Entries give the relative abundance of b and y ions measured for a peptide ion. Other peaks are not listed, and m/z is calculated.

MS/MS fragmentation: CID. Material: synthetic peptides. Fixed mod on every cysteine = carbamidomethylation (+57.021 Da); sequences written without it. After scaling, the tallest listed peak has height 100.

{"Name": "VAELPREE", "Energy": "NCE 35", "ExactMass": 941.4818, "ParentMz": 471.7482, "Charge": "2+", "mass": [148.060, 171.113, 265.632, 277.103, 300.155, 322.174, 386.695, 398.222, 413.239, 422.214, 433.204, 510.292, 530.257, 643.341, 666.393, 772.384, 795.436, 843.421], "relInt": [1, 21, 7, 1, 28, 1, 10, 1, 46, 6, 3, 1, 100, 38, 1, 58, 2, 8], "assignment": ["y(1)", "b(2)", "y(4) 2+", "y(2)", "b(3)", "y(5) 2+", "y(6) 2+", "b(7) 2+", "b(4)", "y(7) 2+", "y(3)", "b(5)", "y(4)", "y(5)", "b(6)", "y(6)", "b(7)", "y(7)"]}

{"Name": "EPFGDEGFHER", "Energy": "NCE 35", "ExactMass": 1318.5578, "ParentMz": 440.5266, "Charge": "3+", "mass": [175.119, 221.114, 227.103, 294.648, 304.162, 323.159, 374.171, 387.680, 431.193, 441.220, 445.194, 473.704, 508.709, 547.239, 573.230, 588.289, 595.765, 645.310, 675.262, 732.284, 774.353, 1016.411], "relInt": [1, 1, 1, 1, 1, 7, 1, 17, 1, 1, 4, 100, 1, 73, 1, 1, 1, 1, 1, 1, 1, 1], "assignment": ["y(1)", "y(3) 2+", "b(2)", "y(4) 2+", "y(2)", "y(5) 2+", "b(3)", "y(6) 2+", "b(4)", "y(3)", "y(7) 2+", "y(8) 2+", "b(9) 2+", "y(9) 2+", "b(10) 2+", "y(4)", "y(10) 2+", "y(5)", "b(6)", "b(7)", "y(6)", "b(9)"]}

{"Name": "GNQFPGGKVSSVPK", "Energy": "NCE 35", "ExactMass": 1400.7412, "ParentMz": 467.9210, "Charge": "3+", "mass": [147.113, 172.072, 172.121, 215.637, 244.166, 259.153, 300.130, 308.687, 343.234, 372.734, 393.698, 401.245, 430.266, 443.233, 447.199, 478.282, 486.749, 517.298, 530.265, 544.251, 551.816, 579.799, 601.273, 615.846, 616.366, 628.325, 658.294, 672.867, 744.461, 786.389, 801.483, 858.504, 885.458, 955.557, 972.490, 1102.625], "relInt": [1, 9, 9, 1, 3, 1, 7, 2, 1, 1, 1, 2, 20, 4, 8, 100, 1, 7, 2, 1, 46, 2, 5, 48, 53, 1, 3, 1, 1, 1, 1, 1, 1, 1, 1, 1], "assignment": ["y(1)", "b(2)", "y(3) 2+", "y(4) 2+", "y(2)", "y(5) 2+", "b(3)", "y(6) 2+", "y(3)", "y(7) 2+", "b(8) 2+", "y(8) 2+", "y(4)", "b(9) 2+", "b(4)", "y(10) 2+", "b(10) 2+", "y(5)", "b(11) 2+", "b(5)", "y(11) 2+", "b(12) 2+", "b(6)", "y(12) 2+", "y(6)", "b(13) 2+", "b(7)", "y(13) 2+", "y(7)", "b(8)", "y(8)", "y(9)", "b(9)", "y(10)", "b(10)", "y(11)"]}

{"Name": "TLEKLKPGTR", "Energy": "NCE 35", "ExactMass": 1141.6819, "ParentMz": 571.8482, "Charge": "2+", "mass": [175.119, 215.139, 276.167, 279.672, 293.184, 333.188, 336.214, 344.182, 357.231, 400.261, 405.758, 430.241, 434.269, 464.782, 472.277, 484.792, 521.324, 558.336, 585.361, 671.420, 713.456, 799.515, 810.508, 867.530, 928.557, 968.578, 1041.641], "relInt": [3, 19, 2, 1, 1, 2, 1, 12, 1, 34, 2, 100, 2, 52, 17, 3, 15, 76, 44, 78, 18, 28, 1, 3, 20, 8, 1], "assignment": ["y(1)", "b(2)", "y(2)", "y(5) 2+", "b(5) 2+", "y(3)", "y(6) 2+", "b(3)", "b(6) 2+", "y(7) 2+", "b(7) 2+", "y(4)", "b(8) 2+", "y(8) 2+", "b(4)", "b(9) 2+", "y(9) 2+", "y(5)", "b(5)", "y(6)", "b(6)", "y(7)", "b(7)", "b(8)", "y(8)", "b(9)", "y(9)"]}

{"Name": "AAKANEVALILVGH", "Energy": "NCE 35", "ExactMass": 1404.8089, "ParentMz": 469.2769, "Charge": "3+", "mass": [156.077, 213.098, 213.129, 269.671, 271.176, 312.167, 326.213, 342.687, 361.732, 425.251, 434.748, 456.257, 491.290, 532.809, 538.335, 547.832, 568.327, 585.299, 597.366, 625.877, 632.375, 651.419, 684.367, 722.456, 755.405, 821.524, 868.489, 981.573], "relInt": [4, 17, 17, 14, 4, 65, 29, 19, 10, 83, 43, 17, 100, 2, 59, 100, 1, 14, 63, 37, 1, 23, 6, 19, 35, 2, 24, 2], "assignment": ["y(1)", "y(2)", "y(4) 2+", "y(5) 2+", "b(3)", "y(3)", "y(6) 2+", "b(7) 2+", "y(7) 2+", "y(4)", "b(9) 2+", "b(5)", "b(10) 2+", "y(10) 2+", "y(5)", "b(11) 2+", "y(11) 2+", "b(6)", "b(12) 2+", "b(13) 2+", "y(12) 2+", "y(6)", "b(7)", "y(7)", "b(8)", "y(8)", "b(9)", "b(10)"]}

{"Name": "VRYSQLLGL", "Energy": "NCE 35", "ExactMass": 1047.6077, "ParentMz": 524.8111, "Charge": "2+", "mass": [189.123, 256.177, 302.207, 374.211, 415.292, 419.240, 430.753, 459.264, 475.277, 506.272, 543.350, 630.382, 634.331, 747.415, 793.445, 860.499, 917.520, 949.547], "relInt": [35, 3, 16, 8, 11, 1, 62, 48, 1, 7, 2, 1, 12, 36, 6, 100, 18, 1], "assignment": ["y(2)", "b(2)", "y(3)", "b(6) 2+", "y(4)", "b(3)", "b(7) 2+", "b(8) 2+", "y(8) 2+", "b(4)", "y(5)", "y(6)", "b(5)", "b(6)", "y(7)", "b(7)", "b(8)", "y(8)"]}

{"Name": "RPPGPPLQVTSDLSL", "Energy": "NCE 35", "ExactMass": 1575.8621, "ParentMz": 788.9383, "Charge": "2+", "mass": [254.161, 332.218, 351.214, 358.216, 408.235, 422.245, 447.245, 471.780, 505.288, 522.303, 534.277, 565.819, 602.341, 623.333, 635.325, 679.875, 715.425, 723.391, 734.393, 843.484, 862.452, 942.552, 975.536, 1043.600, 1072.589, 1130.632, 1169.641, 1226.663, 1245.659, 1323.715, 1358.743, 1420.768, 1445.775], "relInt": [2, 1, 1, 1, 2, 1, 1, 2, 1, 3, 1, 1, 1, 33, 4, 96, 6, 100, 2, 7, 2, 17, 1, 9, 1, 4, 3, 1, 8, 6, 6, 1, 1], "assignment": ["b(2)", "y(3)", "b(3)", "b(7) 2+", "b(4)", "b(8) 2+", "y(4)", "b(9) 2+", "b(5)", "b(10) 2+", "y(5)", "b(11) 2+", "b(6)", "b(12) 2+", "y(6)", "b(13) 2+", "b(7)", "b(14) 2+", "y(7)", "b(8)", "y(8)", "b(9)", "y(9)", "b(10)", "y(10)", "b(11)", "y(11)", "y(12)", "b(12)", "y(13)", "b(13)", "y(14)", "b(14)"]}

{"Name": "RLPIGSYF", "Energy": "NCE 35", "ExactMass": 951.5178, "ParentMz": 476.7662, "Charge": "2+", "mass": [166.086, 269.179, 270.192, 312.695, 329.150, 367.245, 394.227, 416.182, 480.329, 537.351, 586.287, 624.383, 683.340, 787.446], "relInt": [31, 1, 10, 1, 49, 2, 14, 4, 1, 8, 1, 58, 12, 100], "assignment": ["y(1)", "b(5) 2+", "b(2)", "b(6) 2+", "y(2)", "b(3)", "b(7) 2+", "y(3)", "b(4)", "b(5)", "y(5)", "b(6)", "y(6)", "b(7)"]}